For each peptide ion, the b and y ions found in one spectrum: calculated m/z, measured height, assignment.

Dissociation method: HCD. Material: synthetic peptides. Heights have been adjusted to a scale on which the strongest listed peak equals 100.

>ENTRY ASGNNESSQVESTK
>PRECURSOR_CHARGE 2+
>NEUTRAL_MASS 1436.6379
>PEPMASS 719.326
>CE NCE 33
m/z (Th)|Height|assignment
147.113|14|y1
159.076|8|b2
248.160|14|y2
335.193|45|y3
464.235|40|y4
563.304|25|y5
573.226|9|b6
691.362|11|y6
778.394|55|y7
865.426|100|y8
994.469|36|y9
1108.512|27|y10
1279.576|11|y12

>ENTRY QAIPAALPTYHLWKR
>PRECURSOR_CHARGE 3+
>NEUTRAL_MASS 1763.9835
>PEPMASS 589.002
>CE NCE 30
m/z (Th)|Height|assignment
175.119|15|y1
200.103|35|b2
303.214|2|y2
313.187|43|b3
370.222|2|y5++
451.753|3|y6++
489.293|3|y3
550.804|48|y8++
602.377|9|y4
607.346|12|y9++
642.864|17|y10++
678.383|39|y11++
726.909|100|y12++
739.436|9|y5
783.451|10|y13++
902.500|6|y6
1003.547|7|y7
1100.600|80|y8
1213.684|3|y9

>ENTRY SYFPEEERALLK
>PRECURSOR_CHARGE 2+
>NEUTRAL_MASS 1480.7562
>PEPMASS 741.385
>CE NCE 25
m/z (Th)|Height|assignment
147.113|13|y1
251.103|48|b2
260.197|10|y2
373.281|1|y3
398.171|14|b3
429.756|1|y7++
444.318|1|y4
494.277|1|y8++
495.224|1|b4
542.803|100|y9++
555.249|1|b9++
600.419|4|y5
611.791|2|b10++
616.338|73|y10++
624.266|1|b5
668.333|2|b11++
697.869|3|y11++
729.462|5|y6
753.309|1|b6
858.504|4|y7
882.352|1|b7
987.547|4|y8
1038.453|1|b8
1084.600|57|y9
1109.490|1|b9
1222.574|7|b10
1231.668|7|y10
1335.658|8|b11

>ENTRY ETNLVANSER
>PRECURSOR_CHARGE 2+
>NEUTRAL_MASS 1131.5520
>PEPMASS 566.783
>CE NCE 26
m/z (Th)|Height|assignment
175.119|4|y1
231.098|9|b2
288.640|1|y5++
304.162|2|y2
338.175|1|y6++
345.140|23|b3
391.194|8|y3
394.717|1|y7++
451.738|2|y8++
458.225|17|b4
502.262|1|y9++
505.237|19|y4
557.293|5|b5
576.274|100|y5
628.330|1|b6
675.342|60|y6
742.373|1|b7
788.426|9|y7
902.469|11|y8
1003.517|1|y9

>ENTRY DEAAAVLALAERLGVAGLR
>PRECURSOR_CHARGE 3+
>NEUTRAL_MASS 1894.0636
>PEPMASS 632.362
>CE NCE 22
m/z (Th)|Height|assignment
245.077|64|b2
316.114|38|b3
387.151|23|b4
458.188|20|b5
521.312|11|y10++
557.257|24|b6
572.352|9|y6
577.854|23|y11++
605.825|11|b12++
613.372|42|y12++
669.914|69|y13++
719.449|63|y14++
754.967|92|y15++
790.486|73|y16++
826.004|100|y17++

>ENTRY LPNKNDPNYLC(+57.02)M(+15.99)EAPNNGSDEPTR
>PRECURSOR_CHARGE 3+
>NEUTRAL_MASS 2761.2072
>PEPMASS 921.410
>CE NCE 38
m/z (Th)|Height|assignment
175.119|14|y1
211.144|6|b2
276.167|5|y2
325.187|4|b3
373.219|53|y3
447.227|3|b8++
453.282|5|b4
502.262|57|y4
528.759|3|b9++
543.744|8|y10++
617.289|8|y5
665.316|4|b11++
682.352|17|b6
704.321|6|y6
761.342|26|y7
803.355|8|b13++
875.385|13|y8
893.448|5|b8
989.428|20|y9
1056.511|10|b9
1086.481|100|y10
1157.518|12|y11
1169.595|4|b10
1286.561|6|y12
1329.626|4|b11

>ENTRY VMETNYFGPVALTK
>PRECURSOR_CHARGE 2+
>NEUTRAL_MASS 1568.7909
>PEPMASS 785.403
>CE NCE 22
m/z (Th)|Height|assignment
147.113|7|y1
231.116|30|b2
248.160|16|y2
360.159|18|b3
361.245|12|y3
432.282|14|y4
461.206|11|b4
575.249|12|b5
605.827|4|y11++
628.403|17|y6
670.348|15|y12++
685.424|68|y7
735.869|13|y13++
738.313|24|b6
832.493|100|y8
885.381|14|b7
942.403|4|b8
995.556|36|y9
1109.599|27|y10
1138.524|5|b10
1209.561|6|b11
1210.647|31|y11
1322.645|8|b12
1339.689|26|y12
1423.693|3|b13

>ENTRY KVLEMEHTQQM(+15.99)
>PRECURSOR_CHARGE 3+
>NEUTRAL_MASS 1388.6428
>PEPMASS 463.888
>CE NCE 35
m/z (Th)|Height|assignment
166.053|100|y1
228.171|12|b2
235.652|1|b4++
294.112|3|y2
341.255|8|b3
434.223|13|b7++
470.297|9|b4
484.747|16|b8++
548.776|26|b9++
601.338|3|b5
612.806|5|b10++
730.380|6|b6
968.487|3|b8
1096.546|2|b9

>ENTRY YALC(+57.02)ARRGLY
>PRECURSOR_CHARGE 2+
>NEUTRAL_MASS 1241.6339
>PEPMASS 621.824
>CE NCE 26
m/z (Th)|Height|assignment
182.081|100|y1
295.165|13|y2
474.745|30|b8++
531.287|22|b9++
948.483|52|b8
1061.567|64|b9
1079.578|54|y9

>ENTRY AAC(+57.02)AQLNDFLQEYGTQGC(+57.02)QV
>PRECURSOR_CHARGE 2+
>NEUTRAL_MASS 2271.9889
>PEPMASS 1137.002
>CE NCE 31
m/z (Th)|Height|assignment
246.145|100|y2
303.112|75|b3
374.149|39|b4
406.175|56|y3
463.197|32|y4
502.208|68|b5
591.255|48|y5
615.292|75|b6
692.303|33|y6
729.335|30|b7
749.325|57|y7
844.362|40|b8
912.388|65|y8
991.430|47|b9
1041.431|16|y9
1104.514|21|b10
1169.489|12|y10
1232.573|12|b11
1282.573|12|y11
1361.615|19|b12

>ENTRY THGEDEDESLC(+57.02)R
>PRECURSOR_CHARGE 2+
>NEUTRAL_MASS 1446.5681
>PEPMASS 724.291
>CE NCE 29
m/z (Th)|Height|assignment
175.119|3|y1
239.114|100|b2
296.135|6|b3
335.150|2|y2
425.178|6|b4
535.266|5|y4
540.205|5|b5
664.308|10|y5
669.247|2|b6
673.768|35|y11++
779.335|5|y6
784.274|4|b7
908.378|8|y7
1023.405|7|y8
1152.447|6|y9
1209.469|82|y10

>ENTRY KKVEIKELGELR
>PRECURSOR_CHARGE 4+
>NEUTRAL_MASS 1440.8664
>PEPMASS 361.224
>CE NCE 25
m/z (Th)|Height|assignment
129.102|18|b2++
144.605|6|y2++
175.119|24|y1
237.637|5|y4++
288.203|100|y2
294.179|3|y5++
323.543|2|b8+++
385.564|3|b10+++
417.246|40|y3
422.748|8|y7++
423.259|5|b11+++
428.269|7|b7++
438.598|8|y11+++
474.267|52|y4
479.290|7|y8++
484.811|3|b8++
485.308|5|b4
513.321|7|b9++
543.811|3|y9++
577.843|3|b10++
587.351|6|y5
598.392|3|b5
716.394|2|y6

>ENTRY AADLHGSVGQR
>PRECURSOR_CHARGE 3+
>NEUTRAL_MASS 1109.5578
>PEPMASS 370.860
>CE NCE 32
m/z (Th)|Height|assignment
143.081|9|b2
175.119|11|y1
258.108|1|b3
283.140|1|b6++
303.178|1|y2
360.199|12|y3
370.694|61|y7++
371.193|25|b4
376.190|1|b8++
427.236|5|y8++
459.267|6|y4
484.749|5|y9++
520.268|5|y10++
546.299|16|y5
565.273|1|b6
603.321|100|y6
740.380|17|y7
853.464|1|y8